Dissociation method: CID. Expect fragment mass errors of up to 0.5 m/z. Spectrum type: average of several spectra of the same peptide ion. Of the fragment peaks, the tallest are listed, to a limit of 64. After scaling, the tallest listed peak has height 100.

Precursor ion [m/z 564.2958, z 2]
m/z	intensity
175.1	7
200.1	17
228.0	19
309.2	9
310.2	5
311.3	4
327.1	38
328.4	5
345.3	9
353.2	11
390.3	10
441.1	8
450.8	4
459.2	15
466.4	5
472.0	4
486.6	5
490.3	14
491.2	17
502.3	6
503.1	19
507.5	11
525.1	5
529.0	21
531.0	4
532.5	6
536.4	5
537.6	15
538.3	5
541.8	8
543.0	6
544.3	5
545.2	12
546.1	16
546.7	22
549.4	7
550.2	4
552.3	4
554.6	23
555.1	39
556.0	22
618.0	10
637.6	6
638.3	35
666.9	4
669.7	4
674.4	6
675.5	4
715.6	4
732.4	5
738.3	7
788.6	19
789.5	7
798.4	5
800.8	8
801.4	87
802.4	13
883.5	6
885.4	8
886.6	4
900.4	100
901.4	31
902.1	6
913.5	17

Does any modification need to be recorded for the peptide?
Nope.

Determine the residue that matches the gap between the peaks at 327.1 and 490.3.
Difference 163.2, in line with tyrosine (Y) (residue mass 163.1).

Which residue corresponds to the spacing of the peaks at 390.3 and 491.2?
The spacing comes out at 100.9. That corresponds to threonine (T), residue mass 101.0.

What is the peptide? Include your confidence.
* NIVYFTTNR: almost certain

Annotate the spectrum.
175.1  y1+
200.1  a2+
228.0  b2+
309.2  b3-H2O+
327.1  b3+
390.3  y3+
450.8  y7++
490.3  b4+
491.2  y4+
507.5  y8++
555.1  precursor-H2O++
638.3  y5+
738.3  b6+
801.4  y6+
802.4  y6+ 13C
900.4  y7+
901.4  y7+ 13C

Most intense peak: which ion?
Ion y7+ is the peak at m/z 900.4: the last 7 residues (VYFTTNR), charge 1+.

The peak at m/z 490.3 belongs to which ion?
m/z 490.3, ion b4+, the first 4 residues (NIVY), charge 1+.